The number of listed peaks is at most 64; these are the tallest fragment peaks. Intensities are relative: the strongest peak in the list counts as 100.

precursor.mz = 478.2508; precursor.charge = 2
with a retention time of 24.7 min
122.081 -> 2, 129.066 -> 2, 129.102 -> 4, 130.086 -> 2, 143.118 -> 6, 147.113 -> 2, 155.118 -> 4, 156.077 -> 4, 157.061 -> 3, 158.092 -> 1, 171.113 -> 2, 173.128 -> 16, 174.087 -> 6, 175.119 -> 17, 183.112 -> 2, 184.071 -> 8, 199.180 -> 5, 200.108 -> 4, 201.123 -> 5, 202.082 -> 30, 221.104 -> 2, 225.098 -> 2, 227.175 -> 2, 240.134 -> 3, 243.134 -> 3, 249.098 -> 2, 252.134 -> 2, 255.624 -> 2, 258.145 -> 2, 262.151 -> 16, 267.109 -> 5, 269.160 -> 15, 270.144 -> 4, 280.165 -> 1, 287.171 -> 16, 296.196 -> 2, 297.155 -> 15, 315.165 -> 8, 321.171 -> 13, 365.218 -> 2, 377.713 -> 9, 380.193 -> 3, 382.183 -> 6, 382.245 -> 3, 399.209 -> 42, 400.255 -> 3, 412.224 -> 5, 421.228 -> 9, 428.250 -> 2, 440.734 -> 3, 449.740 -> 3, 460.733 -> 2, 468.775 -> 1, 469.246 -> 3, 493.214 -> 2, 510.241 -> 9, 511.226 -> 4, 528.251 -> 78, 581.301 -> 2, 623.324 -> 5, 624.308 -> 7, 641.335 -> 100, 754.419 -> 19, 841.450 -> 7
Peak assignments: y1 = 175.119; y2 = 262.151; y3 = 399.209; y4 = 528.251; y5 = 641.335; y5^2+ = 321.171; y6 = 754.419; y6^2+ = 377.713; y7 = 841.450; y7^2+ = 421.228; y8^2+ = 449.740; b3 = 202.082; b4 = 315.165; b5 = 428.250; y1-NH3 = 158.092; y3-NH3 = 382.183; y4-H2O = 510.241; y4-NH3 = 511.226; y4-H2O^2+ = 255.624; y5-H2O = 623.324; y5-NH3 = 624.308; y7-H2O^2+ = 412.224; y8-H2O^2+ = 440.734; b3-H2O = 184.071; b4-H2O = 297.155; a3 = 174.087; a4 = 287.171; a5 = 400.255; p-H2O^2+ = 469.246; int SL-CO = 173.128; int SL-H2O = 183.112; int LL-CO = 199.180; int SL = 201.123; int HS = 225.098; int LL = 227.175; int GSL-H2O = 240.134; int LE = 243.134; int EH-H2O = 249.098; int GSL = 258.145; int EH = 267.109; int LEH = 380.193
Suggested sequence: GGSLLEHSR (99%)
Calculated monoisotopic mass: 954.4883 Da | Precursor error: -1.3 ppm | Backbone bonds with an ion: 8 of 8 | Precursor neutral mass: 954.487 Da | Peptide ends: one end was not made by the enzyme

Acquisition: In terms of species, the sample is from Marchantia polymorpha. enzyme=trypsin. Fragmentation was carried out by HCD, with Orbitrap Exploris 480 as the instrument.